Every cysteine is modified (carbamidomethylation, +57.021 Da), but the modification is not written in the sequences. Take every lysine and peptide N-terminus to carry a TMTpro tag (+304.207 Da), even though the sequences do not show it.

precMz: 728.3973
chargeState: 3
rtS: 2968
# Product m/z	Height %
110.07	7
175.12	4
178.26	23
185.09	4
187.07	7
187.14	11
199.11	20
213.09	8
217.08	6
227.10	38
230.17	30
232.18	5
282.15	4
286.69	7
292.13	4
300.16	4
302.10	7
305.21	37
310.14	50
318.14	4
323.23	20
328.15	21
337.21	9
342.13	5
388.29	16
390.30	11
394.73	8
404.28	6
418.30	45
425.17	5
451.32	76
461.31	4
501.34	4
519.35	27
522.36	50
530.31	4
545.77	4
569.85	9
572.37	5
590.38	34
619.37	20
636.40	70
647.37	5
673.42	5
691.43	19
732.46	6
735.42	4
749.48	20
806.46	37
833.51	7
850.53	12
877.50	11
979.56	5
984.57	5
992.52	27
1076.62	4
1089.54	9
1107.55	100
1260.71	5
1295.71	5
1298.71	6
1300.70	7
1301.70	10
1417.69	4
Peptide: ITATDADDPETLNAK
How sure: 0.99
Chemical formula: C81[13C]14H157N19[15N]4O34
Calculated monoisotopic mass: 2182.1614 Da
Cleavages seen: 13 of 14
Protein match: Desmoglein-2 (Dsg2, O55111)
Species: Mus musculus
Observed mass: 2182.170 Da
Interpreted peaks:
* 185.09 = DP-CO internal
* 187.07 = DA internal
* 199.11 = PE-CO internal
* 213.09 = DP internal
* 217.08 = TD internal
* 227.10 = PE internal
* 302.10 = DAD internal
* 305.21 = cleaved tag
* 310.14 = PET-H2O internal
* 328.15 = PET internal
* 342.13 = DPE internal
* 390.30 = a1
* 418.30 = b1
* 451.32 = y1
* 501.34 = b2-H2O
* 519.35 = b2
* 522.36 = y2
* 530.31 = y7-NH3 2+
* 572.37 = b3-H2O
* 590.38 = b3
* 619.37 = y3-NH3
* 636.40 = y3
* 673.42 = b4-H2O
* 691.43 = b4
* 732.46 = y4-NH3
* 749.48 = y4
* 806.46 = b5
* 833.51 = y5-NH3
* 850.53 = y5
* 877.50 = b6
* 992.52 = b7
* 1076.62 = y7
* 1089.54 = b8-H2O
* 1107.55 = b8

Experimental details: The analysed material came from Mus musculus. Conditions of this sample: material: heart. Digestion was done with trypsin. Acquisition details: instrument Orbitrap Fusion Lumos, fragmentation HCD.